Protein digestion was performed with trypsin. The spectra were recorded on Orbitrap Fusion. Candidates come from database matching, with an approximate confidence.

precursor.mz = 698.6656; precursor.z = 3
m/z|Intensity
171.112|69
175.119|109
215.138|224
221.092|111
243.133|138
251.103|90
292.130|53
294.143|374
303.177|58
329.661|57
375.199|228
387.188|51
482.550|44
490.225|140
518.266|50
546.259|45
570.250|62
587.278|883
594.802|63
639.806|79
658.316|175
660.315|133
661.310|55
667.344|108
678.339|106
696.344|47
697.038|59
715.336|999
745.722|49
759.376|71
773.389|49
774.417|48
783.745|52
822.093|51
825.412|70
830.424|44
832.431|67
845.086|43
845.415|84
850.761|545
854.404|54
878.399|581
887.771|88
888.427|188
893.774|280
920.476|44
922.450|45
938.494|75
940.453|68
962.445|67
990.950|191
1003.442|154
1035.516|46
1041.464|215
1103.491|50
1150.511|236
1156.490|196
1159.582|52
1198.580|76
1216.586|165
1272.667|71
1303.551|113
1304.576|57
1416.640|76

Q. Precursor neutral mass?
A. Subtract 1.00728 from the m/z and multiply the result by 3: 2092.975 Da.

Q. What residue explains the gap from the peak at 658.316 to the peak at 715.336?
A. The spacing comes out at 57.020. That corresponds to glycine (G), residue mass 57.021.

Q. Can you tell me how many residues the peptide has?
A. The peptide has 18 residues.

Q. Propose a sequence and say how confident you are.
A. IGTDYKLFN[Deamidated]YYGAPDAER 99%

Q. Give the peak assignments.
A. 715.336 is y7, 587.278 is y5, 878.399 is y8, 294.143 is y5(2+), 375.199 is y3, 1041.464 is y9, 1156.490 is y10, 990.950 is y17(2+), 658.316 is y6, 1216.586 is b10, 490.225 is y4, 1303.551 is y11, 221.092 is int. YG, 175.119 is y1, 678.339 is b6, 1416.640 is y12, 1198.580 is b10-H2O, 938.494 is b8, 171.112 is b2, 962.445 is y16(2+), 570.250 is y5-NH3, 329.661 is y6(2+), 854.404 is y14(2+), 292.130 is int. YGA, 387.188 is b4, 518.266 is b9-H2O(2+), 1035.516 is b9-H2O

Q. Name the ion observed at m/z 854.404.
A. m/z 854.404, ion y14(2+), the last 14 residues (YKLFNYYGAPDAER), charge 2+.